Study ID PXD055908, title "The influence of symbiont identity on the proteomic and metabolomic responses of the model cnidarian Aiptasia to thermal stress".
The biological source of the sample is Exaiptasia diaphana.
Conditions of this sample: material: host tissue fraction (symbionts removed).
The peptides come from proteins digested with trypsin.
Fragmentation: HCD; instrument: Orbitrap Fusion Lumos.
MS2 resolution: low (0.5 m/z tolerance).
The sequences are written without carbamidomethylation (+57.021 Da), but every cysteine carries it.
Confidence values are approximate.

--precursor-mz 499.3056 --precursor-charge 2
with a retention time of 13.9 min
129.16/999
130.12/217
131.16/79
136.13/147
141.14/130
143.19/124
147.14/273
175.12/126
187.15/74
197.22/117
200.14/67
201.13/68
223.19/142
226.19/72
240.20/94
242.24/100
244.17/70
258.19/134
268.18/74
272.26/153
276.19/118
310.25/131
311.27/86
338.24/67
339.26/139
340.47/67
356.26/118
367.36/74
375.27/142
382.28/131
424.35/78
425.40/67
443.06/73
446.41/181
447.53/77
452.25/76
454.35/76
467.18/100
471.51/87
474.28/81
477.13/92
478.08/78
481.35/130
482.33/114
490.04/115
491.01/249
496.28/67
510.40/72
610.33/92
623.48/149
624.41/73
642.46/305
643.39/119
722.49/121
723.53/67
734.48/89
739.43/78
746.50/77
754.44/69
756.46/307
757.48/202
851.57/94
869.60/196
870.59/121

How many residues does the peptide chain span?
Peptide length = 9 residues.

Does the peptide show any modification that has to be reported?
No.

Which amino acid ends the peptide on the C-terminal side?
K = lysine.

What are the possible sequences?
KLNPAVVEK - 99%

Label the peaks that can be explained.
y1-H2O 129.16
y1 147.14
b2 242.24
y2-H2O 258.19
y2 276.19
b3-H2O 338.24
b3-NH3 339.26
b3 356.26
y3 375.27
y4 474.28
b6 623.48
y6 642.46
y6 13C 643.39
b7 722.49
b7 13C 723.53
y7-NH3 739.43
y7 756.46
b8 851.57
y8 869.60
y8 13C 870.59

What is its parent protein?
Ornithine aminotransferase (A0A913XSN1), residues 353 to 361.

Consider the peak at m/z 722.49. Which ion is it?
The peak at m/z 722.49 belongs to b7, i.e. the first 7 residues (KLNPAVV), charge 1+.

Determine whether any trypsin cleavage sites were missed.
1 missed: after K1.